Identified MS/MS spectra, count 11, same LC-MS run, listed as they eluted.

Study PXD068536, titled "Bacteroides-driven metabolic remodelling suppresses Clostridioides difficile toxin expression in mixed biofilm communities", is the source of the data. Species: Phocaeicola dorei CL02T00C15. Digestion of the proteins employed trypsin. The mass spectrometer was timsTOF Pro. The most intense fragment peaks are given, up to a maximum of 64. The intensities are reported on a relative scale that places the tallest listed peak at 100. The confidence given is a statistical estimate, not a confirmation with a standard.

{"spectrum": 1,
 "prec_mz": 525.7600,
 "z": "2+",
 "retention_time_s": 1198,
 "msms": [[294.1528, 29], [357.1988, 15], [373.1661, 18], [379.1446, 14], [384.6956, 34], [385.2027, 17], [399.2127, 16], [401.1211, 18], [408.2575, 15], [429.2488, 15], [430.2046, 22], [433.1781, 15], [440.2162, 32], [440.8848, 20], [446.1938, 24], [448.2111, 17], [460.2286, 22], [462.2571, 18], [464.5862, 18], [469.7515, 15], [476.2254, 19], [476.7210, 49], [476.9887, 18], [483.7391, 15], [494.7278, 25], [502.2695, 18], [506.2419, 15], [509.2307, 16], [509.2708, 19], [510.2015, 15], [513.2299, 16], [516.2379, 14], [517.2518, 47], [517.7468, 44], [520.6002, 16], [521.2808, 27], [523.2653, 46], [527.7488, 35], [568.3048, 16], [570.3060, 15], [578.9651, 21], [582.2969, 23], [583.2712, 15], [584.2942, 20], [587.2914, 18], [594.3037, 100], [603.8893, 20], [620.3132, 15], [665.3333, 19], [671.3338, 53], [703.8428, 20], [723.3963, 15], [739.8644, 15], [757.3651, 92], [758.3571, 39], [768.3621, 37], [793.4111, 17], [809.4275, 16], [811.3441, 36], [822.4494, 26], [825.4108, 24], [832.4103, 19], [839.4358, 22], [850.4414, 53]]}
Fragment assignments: 523.2653 y4, 594.3037 y5 +A, 757.3651 y6 +Y, 476.2254 y8++ +GH, 294.1528 b3 +VGH, 506.2419 y4-NH3, 517.2518 parent-NH3++
Likeliest peptide: VGHYAYANR
Probability: 0.90
Next best: none close

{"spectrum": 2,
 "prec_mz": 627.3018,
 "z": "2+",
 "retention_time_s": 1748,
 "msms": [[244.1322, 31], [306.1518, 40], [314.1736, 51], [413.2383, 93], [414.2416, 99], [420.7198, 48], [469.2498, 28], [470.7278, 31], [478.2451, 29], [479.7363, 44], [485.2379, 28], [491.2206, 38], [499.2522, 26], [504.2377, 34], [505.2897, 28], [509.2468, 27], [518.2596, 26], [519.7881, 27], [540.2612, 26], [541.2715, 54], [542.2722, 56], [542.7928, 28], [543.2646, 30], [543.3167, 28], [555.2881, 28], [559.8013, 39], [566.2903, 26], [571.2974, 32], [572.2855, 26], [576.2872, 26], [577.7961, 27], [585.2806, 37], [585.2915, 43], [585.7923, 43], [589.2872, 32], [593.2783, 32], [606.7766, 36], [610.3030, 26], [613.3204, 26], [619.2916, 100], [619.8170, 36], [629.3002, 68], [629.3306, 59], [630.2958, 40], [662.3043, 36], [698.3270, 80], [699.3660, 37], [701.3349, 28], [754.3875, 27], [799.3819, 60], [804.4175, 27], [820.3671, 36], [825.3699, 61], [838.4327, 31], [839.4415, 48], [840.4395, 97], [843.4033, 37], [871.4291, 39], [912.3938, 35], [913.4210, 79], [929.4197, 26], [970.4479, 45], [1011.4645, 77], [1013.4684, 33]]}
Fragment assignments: 593.2783 y5, 825.3699 y7 +MT, 912.3938 y8 +S, 1011.4645 y9 +V, 542.2722 b5-H2O
Likeliest peptide: IEVSMTSEETK
Probability: 0.90
Next best: none close

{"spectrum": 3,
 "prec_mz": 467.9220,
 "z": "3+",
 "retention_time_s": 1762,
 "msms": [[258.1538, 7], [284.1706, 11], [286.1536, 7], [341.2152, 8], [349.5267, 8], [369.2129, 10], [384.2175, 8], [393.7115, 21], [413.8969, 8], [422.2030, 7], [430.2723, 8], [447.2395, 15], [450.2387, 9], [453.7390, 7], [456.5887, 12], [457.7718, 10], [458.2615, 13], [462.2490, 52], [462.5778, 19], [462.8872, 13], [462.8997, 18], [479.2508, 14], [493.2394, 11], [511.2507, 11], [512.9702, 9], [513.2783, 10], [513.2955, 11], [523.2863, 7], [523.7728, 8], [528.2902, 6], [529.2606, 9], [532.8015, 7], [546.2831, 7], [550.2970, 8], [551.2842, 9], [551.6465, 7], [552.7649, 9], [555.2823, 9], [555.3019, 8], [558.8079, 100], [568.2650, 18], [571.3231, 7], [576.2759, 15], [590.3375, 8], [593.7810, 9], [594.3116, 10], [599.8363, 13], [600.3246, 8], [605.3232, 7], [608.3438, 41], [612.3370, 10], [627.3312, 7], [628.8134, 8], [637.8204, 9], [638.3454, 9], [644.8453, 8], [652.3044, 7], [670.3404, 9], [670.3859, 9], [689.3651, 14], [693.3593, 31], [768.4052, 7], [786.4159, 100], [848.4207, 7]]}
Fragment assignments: 284.1706 y2 +HK, 447.2395 y3 +Y, 576.2759 y4 +E, 689.3651 y5 +L, 786.4159 y6 +P, 393.7115 y6++, 558.8079 y9++ +TTK, 608.3438 y10++ +V, 286.1536 b2 +WV, 768.4052 y6-H2O, 550.2970 y9-NH3++, 599.8363 y10-NH3++, 551.2842 b9-NH3++, 462.2490 parent-NH3+++
Likeliest peptide: WVTTKPLEYHK
Probability: 0.99
Next best: none close

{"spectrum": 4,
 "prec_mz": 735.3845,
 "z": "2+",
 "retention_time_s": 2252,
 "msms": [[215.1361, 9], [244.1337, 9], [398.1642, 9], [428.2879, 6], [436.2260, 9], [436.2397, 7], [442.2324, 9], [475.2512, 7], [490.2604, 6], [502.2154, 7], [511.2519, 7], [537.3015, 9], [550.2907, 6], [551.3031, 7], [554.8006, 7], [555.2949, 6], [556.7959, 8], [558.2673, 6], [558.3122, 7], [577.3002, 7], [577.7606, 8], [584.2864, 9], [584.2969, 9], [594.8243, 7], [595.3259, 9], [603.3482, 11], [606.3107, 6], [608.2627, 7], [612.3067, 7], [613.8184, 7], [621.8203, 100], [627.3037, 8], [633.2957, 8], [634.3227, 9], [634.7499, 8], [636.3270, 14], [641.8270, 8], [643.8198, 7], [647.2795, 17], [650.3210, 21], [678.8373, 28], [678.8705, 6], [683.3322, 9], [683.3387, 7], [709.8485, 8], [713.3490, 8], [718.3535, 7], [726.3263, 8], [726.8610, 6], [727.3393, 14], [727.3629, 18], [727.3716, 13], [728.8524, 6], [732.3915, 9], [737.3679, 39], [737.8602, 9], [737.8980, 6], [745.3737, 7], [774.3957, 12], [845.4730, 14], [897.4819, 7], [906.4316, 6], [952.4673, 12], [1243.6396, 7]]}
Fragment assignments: 490.2604 y4, 603.3482 y5 +L, 732.3915 y6 +E, 845.4730 y7 +L, 621.8203 y11++, 678.8373 y12++ +N, 608.2627 b6-NH3, 726.8610 parent-NH3++, 398.1642 internal-PDNA, 511.2519 internal-PDNAL
Likeliest peptide: INPDNALELTNQK
Probability: 0.99
Next best: none close

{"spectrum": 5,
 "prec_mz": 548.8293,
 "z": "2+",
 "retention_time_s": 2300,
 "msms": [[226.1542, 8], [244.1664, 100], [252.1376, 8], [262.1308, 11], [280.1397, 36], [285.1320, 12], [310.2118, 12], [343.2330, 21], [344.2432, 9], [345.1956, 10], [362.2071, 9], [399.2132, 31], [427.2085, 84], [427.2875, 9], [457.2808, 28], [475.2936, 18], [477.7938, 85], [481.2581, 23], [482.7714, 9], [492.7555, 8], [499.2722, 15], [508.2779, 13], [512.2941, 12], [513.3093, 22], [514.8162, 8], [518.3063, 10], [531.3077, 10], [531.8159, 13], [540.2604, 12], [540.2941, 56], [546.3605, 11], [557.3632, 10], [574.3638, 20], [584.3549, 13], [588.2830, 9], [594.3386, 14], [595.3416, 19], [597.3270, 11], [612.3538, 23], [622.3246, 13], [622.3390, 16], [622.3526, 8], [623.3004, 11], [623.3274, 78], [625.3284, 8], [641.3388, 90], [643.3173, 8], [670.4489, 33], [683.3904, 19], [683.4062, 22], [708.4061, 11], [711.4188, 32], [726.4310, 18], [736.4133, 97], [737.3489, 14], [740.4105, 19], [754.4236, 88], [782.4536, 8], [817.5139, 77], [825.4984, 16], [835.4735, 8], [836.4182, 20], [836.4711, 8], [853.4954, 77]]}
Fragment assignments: 244.1664 y2 +PK, 343.2330 y3 +V, 557.3632 y5 +TL, 670.4489 y6 +I, 817.5139 y7 +F, 477.7938 y8++ +H, 513.3093 y9++ +A, 280.1397 b3 +AAH, 427.2085 b4 +F, 540.2941 b5 +I, 641.3388 b6 +T, 754.4236 b7 +L, 853.4954 b8 +V, 226.1542 y2-H2O, 262.1308 b3-H2O, 623.3274 b6-H2O, 736.4133 b7-H2O, 835.4735 b8-H2O, 399.2132 a4, 512.2941 a5, 726.4310 a7, 825.4984 a8, 285.1320 internal-HF, 310.2118 internal-LVP, 362.2071 internal-FIT, 427.2875 internal-ITLV, 475.2936 internal-FITL, 836.4711 b8-H2O M+1
Likeliest peptide: AAHFITLVPK
Probability: 0.99
Next best: none close

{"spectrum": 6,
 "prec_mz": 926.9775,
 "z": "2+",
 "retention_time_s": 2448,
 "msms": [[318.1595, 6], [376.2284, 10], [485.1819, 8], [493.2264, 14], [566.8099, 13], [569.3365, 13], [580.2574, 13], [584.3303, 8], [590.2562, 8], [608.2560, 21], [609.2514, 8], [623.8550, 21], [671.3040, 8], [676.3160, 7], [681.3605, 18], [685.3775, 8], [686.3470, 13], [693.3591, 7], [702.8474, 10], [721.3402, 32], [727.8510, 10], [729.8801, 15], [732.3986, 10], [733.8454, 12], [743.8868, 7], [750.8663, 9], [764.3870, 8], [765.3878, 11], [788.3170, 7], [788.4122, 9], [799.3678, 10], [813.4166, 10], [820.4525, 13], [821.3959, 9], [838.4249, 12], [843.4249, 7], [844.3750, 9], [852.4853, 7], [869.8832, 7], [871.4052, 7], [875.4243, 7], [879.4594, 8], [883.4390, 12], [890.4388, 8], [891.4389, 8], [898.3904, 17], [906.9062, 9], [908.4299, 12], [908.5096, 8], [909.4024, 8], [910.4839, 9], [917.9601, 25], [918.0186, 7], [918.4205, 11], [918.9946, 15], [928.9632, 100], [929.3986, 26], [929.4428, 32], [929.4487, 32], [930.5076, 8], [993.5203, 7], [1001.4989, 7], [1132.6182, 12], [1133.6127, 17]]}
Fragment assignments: 1132.6182 y11, 566.8099 y11++, 493.2264 b4, 608.2560 b5 +D, 721.3402 b6 +L, 875.4243 b8 +PG, 732.3986 y6-NH3, 590.2562 b5-H2O, 580.2574 a5, 917.9601 parent-H2O++
Likeliest peptide: LDYTDLPGATGTTFRPK
Probability: 0.90
Next best: none close

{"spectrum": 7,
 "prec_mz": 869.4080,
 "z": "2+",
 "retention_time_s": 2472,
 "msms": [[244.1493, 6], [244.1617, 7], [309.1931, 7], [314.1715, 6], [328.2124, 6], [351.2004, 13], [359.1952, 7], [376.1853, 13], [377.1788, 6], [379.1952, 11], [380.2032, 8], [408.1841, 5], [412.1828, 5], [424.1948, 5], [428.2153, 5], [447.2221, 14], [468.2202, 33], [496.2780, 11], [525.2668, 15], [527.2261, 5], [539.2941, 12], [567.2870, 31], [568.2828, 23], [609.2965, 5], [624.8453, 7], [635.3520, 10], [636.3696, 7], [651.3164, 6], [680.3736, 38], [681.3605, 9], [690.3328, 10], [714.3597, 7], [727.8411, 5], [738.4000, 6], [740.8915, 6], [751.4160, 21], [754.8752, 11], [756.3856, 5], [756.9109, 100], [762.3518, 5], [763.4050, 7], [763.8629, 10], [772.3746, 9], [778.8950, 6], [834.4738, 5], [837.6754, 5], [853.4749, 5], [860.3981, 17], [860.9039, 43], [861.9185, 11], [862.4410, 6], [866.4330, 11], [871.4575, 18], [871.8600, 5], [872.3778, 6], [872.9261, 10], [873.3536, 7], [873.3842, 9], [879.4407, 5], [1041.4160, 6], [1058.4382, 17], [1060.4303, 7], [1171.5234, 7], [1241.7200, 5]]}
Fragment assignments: 376.1853 y3 +DNK, 447.2221 y4 +A, 872.3778 y7 +YFD, 1058.4382 y9 +AD, 1171.5234 y10 +I, 468.2202 b5, 567.2870 b6 +V, 680.3736 b7 +I, 751.4160 b8 +A, 866.4330 b9 +D, 1041.4160 y9-NH3, 539.2941 a6, 860.3981 parent-H2O++, 860.9039 parent-NH3++, 359.1952 internal-STAV
Likeliest peptide: HASTAVIADYFDADNK
Probability: 0.90
Next best: none close

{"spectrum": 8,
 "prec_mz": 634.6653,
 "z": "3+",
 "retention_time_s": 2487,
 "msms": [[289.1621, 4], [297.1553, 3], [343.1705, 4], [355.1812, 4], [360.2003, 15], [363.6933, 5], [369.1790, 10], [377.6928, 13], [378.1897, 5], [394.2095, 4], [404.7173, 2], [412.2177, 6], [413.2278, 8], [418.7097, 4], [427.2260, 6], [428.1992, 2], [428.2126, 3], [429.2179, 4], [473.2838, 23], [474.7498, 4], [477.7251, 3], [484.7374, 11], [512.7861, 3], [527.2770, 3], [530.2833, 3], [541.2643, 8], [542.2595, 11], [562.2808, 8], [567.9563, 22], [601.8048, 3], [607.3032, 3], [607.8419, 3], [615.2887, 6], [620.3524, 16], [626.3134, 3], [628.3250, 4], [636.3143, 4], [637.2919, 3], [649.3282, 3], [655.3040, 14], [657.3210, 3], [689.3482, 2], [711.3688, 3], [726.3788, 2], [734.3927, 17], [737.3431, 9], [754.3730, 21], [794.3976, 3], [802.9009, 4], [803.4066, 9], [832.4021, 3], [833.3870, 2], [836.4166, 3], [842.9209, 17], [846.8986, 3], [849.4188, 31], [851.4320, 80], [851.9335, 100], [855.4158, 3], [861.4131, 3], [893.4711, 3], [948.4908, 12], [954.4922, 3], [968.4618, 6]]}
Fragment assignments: 289.1621 y2 +NR, 360.2003 y3 +A, 473.2838 y4 +I, 620.3524 y5 +F, 734.3927 y6 +N, 849.4188 y7 +D, 948.4908 y8 +V, 474.7498 y8++, 802.9009 y14++, 851.4320 y15++ +P, 567.9563 y15+++, 855.4158 b8, 428.2126 b8++, 954.4922 b9 +V, 527.2770 b10++ +V, 343.1705 y3-NH3, 832.4021 y7-NH3, 794.3976 y14-NH3++, 842.9209 y15-NH3++, 412.2177 internal-PGKE, 541.2643 internal-PGKEE, 655.3040 internal-PGKEEN, 851.9335 y15++ M+1
Likeliest peptide: TVPGKEENVVDNFIANR
Probability: 0.98
Next best: none close

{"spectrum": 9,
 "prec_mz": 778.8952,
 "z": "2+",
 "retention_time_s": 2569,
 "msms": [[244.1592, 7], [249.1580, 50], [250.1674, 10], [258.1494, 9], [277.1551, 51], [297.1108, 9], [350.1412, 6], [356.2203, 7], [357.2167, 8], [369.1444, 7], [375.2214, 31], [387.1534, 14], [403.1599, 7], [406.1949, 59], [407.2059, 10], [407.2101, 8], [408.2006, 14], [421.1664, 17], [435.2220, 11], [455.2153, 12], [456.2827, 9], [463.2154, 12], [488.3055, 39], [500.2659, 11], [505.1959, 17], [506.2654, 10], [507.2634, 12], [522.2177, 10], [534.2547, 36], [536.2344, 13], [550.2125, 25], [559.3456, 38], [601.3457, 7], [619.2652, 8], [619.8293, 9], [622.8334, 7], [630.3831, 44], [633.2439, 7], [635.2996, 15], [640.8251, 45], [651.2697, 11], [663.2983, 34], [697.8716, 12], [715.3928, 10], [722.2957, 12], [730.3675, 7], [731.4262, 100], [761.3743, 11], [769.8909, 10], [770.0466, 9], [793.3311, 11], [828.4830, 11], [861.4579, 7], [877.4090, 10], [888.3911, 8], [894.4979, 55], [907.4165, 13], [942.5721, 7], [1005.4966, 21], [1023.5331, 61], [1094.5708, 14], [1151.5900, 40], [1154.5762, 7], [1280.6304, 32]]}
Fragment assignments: 375.2214 y3 +VEK, 488.3055 y4 +L, 559.3456 y5 +A, 630.3831 y6 +A, 731.4262 y7 +T, 894.4979 y8 +Y, 1023.5331 y9 +E, 1094.5708 y10 +A, 1151.5900 y11 +G, 1280.6304 y12 +E, 640.8251 y12++, 277.1551 b2 +YL, 406.1949 b3 +E, 463.2154 b4 +G, 534.2547 b5 +A, 663.2983 b6 +E, 258.1494 y2-H2O, 357.2167 y3-H2O, 249.1580 a2, 435.2220 a4, 635.2996 a6, 769.8909 parent-H2O++, 387.1534 internal-EGAE
Likeliest peptide: YLEGAEYTAALVEK
Probability: 0.99
Next best: none close

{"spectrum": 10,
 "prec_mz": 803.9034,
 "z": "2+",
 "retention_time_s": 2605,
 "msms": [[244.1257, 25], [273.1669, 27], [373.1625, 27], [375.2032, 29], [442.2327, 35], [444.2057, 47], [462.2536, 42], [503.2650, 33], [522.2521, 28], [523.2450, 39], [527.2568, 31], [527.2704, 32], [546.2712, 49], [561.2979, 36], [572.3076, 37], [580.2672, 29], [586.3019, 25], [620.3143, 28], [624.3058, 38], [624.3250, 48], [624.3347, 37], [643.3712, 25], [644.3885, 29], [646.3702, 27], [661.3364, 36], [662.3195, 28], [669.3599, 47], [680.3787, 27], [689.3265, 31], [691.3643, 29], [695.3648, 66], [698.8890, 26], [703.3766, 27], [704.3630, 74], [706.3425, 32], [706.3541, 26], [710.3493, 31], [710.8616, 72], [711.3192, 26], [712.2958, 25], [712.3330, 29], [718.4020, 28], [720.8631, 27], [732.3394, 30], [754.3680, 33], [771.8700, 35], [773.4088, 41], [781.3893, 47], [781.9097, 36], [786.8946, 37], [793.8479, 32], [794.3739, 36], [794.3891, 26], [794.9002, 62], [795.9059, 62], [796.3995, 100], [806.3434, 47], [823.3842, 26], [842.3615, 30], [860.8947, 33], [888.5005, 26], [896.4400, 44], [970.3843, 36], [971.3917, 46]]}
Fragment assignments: 462.2536 y4, 646.3702 y6 +AL, 888.5005 y8 +EL, 661.3364 y13++, 710.8616 y14++ +V, 373.1625 b4, 444.2057 b5 +A, 794.9002 parent-H2O++
Likeliest peptide: GEVSAGAM[Oxidation]ELALSEVK
Probability: 0.90
Next best: none close

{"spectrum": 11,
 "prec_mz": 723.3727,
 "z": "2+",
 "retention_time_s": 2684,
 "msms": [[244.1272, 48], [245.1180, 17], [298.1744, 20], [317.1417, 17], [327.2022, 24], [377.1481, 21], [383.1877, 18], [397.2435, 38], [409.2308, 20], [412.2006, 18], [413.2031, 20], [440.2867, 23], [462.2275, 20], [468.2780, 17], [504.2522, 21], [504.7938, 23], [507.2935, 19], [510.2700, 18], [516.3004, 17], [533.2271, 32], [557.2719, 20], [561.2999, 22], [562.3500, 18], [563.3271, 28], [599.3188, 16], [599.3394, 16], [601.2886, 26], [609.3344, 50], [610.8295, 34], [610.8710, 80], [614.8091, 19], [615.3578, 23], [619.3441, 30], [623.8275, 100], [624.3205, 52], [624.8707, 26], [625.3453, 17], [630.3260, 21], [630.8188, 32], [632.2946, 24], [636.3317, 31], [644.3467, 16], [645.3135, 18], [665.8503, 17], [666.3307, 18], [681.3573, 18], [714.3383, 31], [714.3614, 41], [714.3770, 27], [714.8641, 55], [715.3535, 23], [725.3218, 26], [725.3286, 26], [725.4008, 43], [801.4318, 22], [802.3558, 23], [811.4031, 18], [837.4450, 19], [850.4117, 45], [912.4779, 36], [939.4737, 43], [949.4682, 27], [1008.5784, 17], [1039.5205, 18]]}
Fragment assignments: 507.2935 y4, 636.3317 y5 +E, 912.4779 y7 +LY, 244.1272 y2-NH3, 714.3614 parent-H2O++, 714.8641 parent-NH3++
Likeliest peptide: KFEELYEVFNK
Probability: 0.90
Next best: none close